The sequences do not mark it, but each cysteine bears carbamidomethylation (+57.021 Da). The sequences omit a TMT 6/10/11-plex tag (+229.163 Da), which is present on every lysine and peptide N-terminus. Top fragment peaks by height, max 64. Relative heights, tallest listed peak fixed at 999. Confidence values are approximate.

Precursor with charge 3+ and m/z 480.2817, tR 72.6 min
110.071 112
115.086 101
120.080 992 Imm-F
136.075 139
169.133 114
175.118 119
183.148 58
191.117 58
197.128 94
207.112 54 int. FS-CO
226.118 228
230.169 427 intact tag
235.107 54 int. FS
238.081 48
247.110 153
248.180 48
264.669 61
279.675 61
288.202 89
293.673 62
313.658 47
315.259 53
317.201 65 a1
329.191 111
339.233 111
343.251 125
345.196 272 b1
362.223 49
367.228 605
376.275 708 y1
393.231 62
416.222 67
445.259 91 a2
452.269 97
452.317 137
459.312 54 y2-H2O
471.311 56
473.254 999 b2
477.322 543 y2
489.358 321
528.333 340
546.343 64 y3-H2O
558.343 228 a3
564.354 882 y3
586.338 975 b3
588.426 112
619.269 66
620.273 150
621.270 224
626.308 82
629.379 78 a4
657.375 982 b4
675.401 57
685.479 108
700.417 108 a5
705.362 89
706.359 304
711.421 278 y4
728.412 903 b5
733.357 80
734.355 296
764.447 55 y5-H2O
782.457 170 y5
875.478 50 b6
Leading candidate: DQIAAFSTK
Chance of being right: 0.99
Formula: C59[13C]8H109N13[15N]2O19
Monoisotopic mass: 1437.8233 Da
Precursor error: -0.0 ppm
Share of listed intensity explained: 63%
Taxon: Felis catus
Order taken from the database: none

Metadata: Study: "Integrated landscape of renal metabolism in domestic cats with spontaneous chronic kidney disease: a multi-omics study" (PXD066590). Sampled organism(s): Felis catus. Recorded for this sample: material: kidney cortex. For digestion, trypsin was used. Instrument = Orbitrap Fusion Lumos.